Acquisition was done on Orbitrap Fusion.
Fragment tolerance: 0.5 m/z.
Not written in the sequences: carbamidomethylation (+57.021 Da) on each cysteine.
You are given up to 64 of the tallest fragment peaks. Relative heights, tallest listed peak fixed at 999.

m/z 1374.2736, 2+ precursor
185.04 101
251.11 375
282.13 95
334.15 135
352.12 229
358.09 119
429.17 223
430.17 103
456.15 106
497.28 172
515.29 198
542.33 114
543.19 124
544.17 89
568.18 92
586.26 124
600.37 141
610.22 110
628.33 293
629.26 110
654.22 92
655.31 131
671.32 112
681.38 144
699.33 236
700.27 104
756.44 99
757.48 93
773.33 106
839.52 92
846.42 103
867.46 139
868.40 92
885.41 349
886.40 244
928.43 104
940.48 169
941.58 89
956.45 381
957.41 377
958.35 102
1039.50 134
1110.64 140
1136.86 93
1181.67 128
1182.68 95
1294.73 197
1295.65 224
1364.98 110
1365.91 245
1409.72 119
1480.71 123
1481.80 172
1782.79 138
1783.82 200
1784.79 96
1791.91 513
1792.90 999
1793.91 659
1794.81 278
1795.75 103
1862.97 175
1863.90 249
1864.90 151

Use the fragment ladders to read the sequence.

For the precursor at m/z 1374.2736 in charge state 2+, the neutral mass is 2746.533 Da.

Reading the y ions from the C-terminus, with water plus a proton (19.018) as the start:
y(n) 185.04: +166.02 = a gap that this step does not resolve
y(n) 429.17: +244.13 = a gap that could be D + E, or F + P, or L/I + M, or M(+15.99) + P
y(n) 542.33: +113.16 = L/I
y(n) 655.31: +112.98 = L/I
y(n) 839.52: +184.21 = a gap that could be A + L/I, or P + S
y(n) 940.48: +100.96 = T
y(n) 1039.50: +99.02 = V
y(n) 1110.64: +71.14 = A
y(n) 1181.67: +71.03 = A
y(n) 1294.73: +113.06 = L/I
y(n) 1409.72: +114.99 = D
y(n) 1480.71: +70.99 = A
y(n) 1791.91: +311.20 = a gap that this step does not resolve
y(n) 1862.97: +71.06 = A
Last y ion to MH+: 884.57 = a gap that this step does not resolve

The b-ion series, read from the N-terminus, with a start of 1.007 (one proton):
b2 251.11: +250.10 = a gap that could be H + L/I, or S + Y
b3 352.12: +101.01 = T
b4 515.29: +163.17 = Y
b5 628.33: +113.04 = L/I
b6 699.33: +71.00 = A
b7 756.44: +57.11 = G
b8 885.41: +128.97 = E
b9 956.45: +71.04 = A

So far the sequence reads {250.10}TYLAGEA{311.20}ADLAAVT{184.21}LL{244.13}{166.02}, with masses in place of the unread parts. Any L could be I.

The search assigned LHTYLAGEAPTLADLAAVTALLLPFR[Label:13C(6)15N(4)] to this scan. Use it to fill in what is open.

250.10 Da is LH, whose residues add up to 250.143.
311.20 Da is PTL, whose residues add up to 311.185.
184.21 Da is AL, whose residues add up to 184.121.
244.13 Da is PF, whose residues add up to 244.121.
166.02 Da is R[Label:13C(6)15N(4)], whose residues add up to 166.109.
Peptide mass: 2746.530 Da (calculated).

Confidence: firm
Peak annotations:
185.04 y1
251.11 b2
334.15 b3-18
352.12 b3
429.17 y3
497.28 b4-18
515.29 b4
542.33 y4
600.37 a5
610.22 b5-18
628.33 b5
629.26 b5 13C
655.31 y5
671.32 a6
681.38 b6-18
699.33 b6
700.27 b6 13C
756.44 b7
839.52 y7
867.46 b8-18
868.40 b8-18 13C
885.41 b8
886.40 b8 13C
928.43 a9
940.48 y8
941.58 y8 13C
956.45 b9
1039.50 y9
1110.64 y10
1181.67 y11
1182.68 y11 13C
1294.73 y12
1409.72 y13
1480.71 y14
1791.91 y17
1862.97 y18
1863.90 y18 13C